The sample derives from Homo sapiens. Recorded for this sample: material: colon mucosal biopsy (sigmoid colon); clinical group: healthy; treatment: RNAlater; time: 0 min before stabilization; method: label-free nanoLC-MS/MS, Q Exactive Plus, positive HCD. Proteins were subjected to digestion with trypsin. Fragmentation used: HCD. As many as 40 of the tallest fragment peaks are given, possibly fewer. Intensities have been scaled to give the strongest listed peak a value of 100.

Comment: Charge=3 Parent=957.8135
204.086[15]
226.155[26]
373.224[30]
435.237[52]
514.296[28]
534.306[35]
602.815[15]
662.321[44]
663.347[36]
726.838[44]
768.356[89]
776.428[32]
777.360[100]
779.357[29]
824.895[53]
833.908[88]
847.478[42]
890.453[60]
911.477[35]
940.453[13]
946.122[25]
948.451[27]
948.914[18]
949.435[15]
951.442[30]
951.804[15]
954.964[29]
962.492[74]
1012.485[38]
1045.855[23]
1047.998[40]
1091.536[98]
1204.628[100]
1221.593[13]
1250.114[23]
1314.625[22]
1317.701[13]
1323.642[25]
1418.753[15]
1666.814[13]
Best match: KPFPINHGETSDETLLEDAIEVC[+57.0215]KK via the M+1 peak
Estimated confidence: 0.90
Not ruled out: none
Modifications: carbamidomethylation on C23 | Chemical formula: C125H200N32O43S | Intensity explained: 81% | Cleavages seen: 13 of 24 | Source protein: Ubiquitin carboxyl-terminal hydrolase isozyme L3 (UCHL3, P15374) | Species: Homo sapiens | Measured neutral mass: 2870.419 Da (M+1 peak)
Interpreted peaks: y3 +C[+57.0215]KK (435.237) | y4 +V (534.306) | y5 +E (663.347) | y6 +I (776.428) | y7 +A (847.478) | y8 +D (962.492) | y9 +E (1091.536) | y10 +L (1204.628) | y10^2 (602.815) | y11 +L (1317.701) | y12 +T (1418.753) | b2 +KP (226.155) | b3 +F (373.224) | b12 (1323.642) | b12^2 (662.321) | b13^2 +E (726.838) | b14^2 +T (777.360) | b15 +L (1666.814) | b15^2 (833.908) | b16^2 +L (890.453) | b17^2 +E (954.964) | b18^2 +D (1012.485) | b19^2 +A (1047.998) | y23-17^2 (1314.625) | b14-18^2 (768.356) | b15-18^2 (824.895) | prec-17^3 (951.804)